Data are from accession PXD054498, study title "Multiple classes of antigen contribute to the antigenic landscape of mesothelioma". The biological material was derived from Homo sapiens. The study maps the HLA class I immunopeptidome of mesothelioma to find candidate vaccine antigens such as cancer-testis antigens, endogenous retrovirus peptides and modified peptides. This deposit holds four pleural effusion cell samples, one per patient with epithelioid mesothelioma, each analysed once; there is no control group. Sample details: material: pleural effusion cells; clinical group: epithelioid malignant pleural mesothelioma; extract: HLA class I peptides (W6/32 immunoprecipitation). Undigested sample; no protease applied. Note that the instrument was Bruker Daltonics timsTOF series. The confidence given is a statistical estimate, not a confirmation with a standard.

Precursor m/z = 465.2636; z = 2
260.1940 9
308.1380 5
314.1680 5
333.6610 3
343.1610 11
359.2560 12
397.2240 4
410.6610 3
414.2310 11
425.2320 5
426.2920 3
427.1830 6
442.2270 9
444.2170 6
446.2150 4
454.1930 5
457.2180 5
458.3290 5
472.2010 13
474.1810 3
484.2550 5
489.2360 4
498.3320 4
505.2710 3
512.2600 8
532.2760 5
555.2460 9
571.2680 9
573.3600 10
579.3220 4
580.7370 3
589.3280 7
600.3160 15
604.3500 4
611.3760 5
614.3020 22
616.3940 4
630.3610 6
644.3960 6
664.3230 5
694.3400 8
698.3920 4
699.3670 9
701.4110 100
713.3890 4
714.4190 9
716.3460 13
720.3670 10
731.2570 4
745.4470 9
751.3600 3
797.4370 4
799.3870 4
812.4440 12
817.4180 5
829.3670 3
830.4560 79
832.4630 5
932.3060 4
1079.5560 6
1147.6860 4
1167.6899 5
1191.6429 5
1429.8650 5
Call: VEGADVVKL (99%)
Formula: C41H72N10O14 | Intensity explained: 48% | Source protein: Hexokinase-1 (HK1, P19367) | Species: Homo sapiens | Neutral mass: 928.513 Da
Labelled peaks:
mz,ion
260.1940,y2
359.2560,y3
458.3290,y4
573.3600,y5
644.3960,y6
701.4110,y7
830.4560,y8
472.2010,b5
571.2680,b6
812.4440,y8-H2O
454.1930,b5-H2O
314.1680,int DVV
343.1610,int GADV